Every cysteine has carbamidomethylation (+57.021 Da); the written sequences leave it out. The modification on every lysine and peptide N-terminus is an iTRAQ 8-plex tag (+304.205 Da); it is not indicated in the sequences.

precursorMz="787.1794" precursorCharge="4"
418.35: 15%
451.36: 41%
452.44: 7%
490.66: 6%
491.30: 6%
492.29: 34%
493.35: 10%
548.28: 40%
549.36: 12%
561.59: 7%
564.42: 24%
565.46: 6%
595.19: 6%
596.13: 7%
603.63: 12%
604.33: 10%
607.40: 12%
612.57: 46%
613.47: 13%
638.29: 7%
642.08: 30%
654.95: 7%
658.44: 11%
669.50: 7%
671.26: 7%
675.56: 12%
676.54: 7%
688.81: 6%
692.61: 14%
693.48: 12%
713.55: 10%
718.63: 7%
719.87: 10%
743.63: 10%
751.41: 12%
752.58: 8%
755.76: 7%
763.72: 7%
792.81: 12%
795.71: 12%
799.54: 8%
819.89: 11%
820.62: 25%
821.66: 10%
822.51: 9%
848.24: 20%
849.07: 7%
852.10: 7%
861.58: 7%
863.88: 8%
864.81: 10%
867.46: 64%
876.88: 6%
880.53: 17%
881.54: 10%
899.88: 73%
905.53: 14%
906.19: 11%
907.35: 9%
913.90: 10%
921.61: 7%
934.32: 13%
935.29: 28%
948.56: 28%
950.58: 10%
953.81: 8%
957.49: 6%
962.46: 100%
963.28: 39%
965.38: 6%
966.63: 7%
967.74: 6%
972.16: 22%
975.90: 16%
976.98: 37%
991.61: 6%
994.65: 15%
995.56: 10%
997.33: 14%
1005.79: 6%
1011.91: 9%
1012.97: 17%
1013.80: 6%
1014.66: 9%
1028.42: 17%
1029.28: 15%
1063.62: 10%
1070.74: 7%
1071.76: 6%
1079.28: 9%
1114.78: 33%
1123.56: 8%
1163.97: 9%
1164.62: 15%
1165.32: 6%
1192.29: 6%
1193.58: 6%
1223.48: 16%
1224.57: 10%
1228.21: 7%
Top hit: DAM(ox)LENQTPELFQDVNKPK
Probability correct: 99%
Modified residues: oxidation on M3; Molecular formula: C117[13C]21H225N34[15N]3O43S; Mass error: -0.3 ppm; Explained intensity: 27%; Cleavages seen: 10 of 18; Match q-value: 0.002; From protein: Fatty acid synthase (Fasn, P12785); Location: 1971-1989; Order not shown by the fragments: D1-A2, Q7-T8, E10-D14, V15-K17
Explained peaks: 451.36 (y1), 452.44 (y1 isotope), 491.30 (b2), 548.28 (y2), 549.36 (y2 isotope), 612.57 (b8++), 638.29 (b3), 751.41 (b4), 880.53 (b5), 881.54 (b5 isotope), 913.90 (y10++), 962.46 (y11++), 976.98 (b14++), 994.65 (b6), 995.56 (b6 isotope), 1223.48 (b8), 1224.57 (b8 isotope)

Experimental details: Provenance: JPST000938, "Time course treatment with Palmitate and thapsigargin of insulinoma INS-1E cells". Organism of origin: Rattus rattus. Sample conditions: material: INS-1E insulinoma cells; strain: INS-1E. Cleaved with trypsin. Mass spectrometer: LTQ Orbitrap Velos. Fragmentation method: CID. The fragment scans are low resolution (about ±0.5 m/z).